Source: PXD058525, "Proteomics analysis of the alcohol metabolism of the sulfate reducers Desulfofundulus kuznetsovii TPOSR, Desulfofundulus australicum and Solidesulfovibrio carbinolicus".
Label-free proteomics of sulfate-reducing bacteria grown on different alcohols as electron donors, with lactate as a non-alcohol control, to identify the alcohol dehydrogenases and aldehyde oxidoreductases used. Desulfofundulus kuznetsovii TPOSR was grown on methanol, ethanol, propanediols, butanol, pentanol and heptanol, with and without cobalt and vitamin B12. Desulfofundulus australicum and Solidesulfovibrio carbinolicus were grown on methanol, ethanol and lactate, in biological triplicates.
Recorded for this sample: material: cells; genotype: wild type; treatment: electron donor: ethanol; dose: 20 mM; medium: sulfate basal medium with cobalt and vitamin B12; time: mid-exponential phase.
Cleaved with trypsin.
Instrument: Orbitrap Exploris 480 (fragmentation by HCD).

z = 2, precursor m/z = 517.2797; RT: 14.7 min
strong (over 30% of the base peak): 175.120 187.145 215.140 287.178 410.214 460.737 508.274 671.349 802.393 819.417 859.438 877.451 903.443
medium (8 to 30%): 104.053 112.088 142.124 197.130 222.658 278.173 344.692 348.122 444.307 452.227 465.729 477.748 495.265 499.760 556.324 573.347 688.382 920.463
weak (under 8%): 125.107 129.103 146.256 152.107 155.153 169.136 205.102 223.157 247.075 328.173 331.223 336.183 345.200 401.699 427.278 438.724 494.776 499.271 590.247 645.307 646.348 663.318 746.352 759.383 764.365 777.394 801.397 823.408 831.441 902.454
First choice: LTMDEIRR
Match probability: 0.99
Molecular formula: C42H76N14O14S | Calculated monoisotopic mass: 1032.5386 Da | Precursor mass error: +6.0 ppm | Intensity explained: 80% | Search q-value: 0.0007 | Neutral mass: 1032.545 Da | Residues the ladder does not order: none
Fragment matches:
ion	m/z
M immonium	104.053
R-NH3 immonium	112.088
y1	175.120
a2	187.145
b2-H2O	197.130
b2	215.140
int MD	247.075
y4-H2O²⁺	278.173
y4²⁺	287.178
b3-H2O	328.173
y2	331.223
y5-NH3²⁺	336.183
y5²⁺	344.692
int TMD	348.122
y6-NH3²⁺	401.699
y6²⁺	410.214
y3-NH3	427.278
y3	444.307
y7-NH3²⁺	452.227
y7²⁺	460.737
precursor-H2O²⁺	508.274
y4-NH3	556.324
y4	573.347
b5	590.247
y5-NH3	671.349
y5	688.382
y6-NH3	802.393
y6	819.417
a7	831.441
b7	859.438
y7-H2O	902.454
y7-NH3	903.443
y7	920.463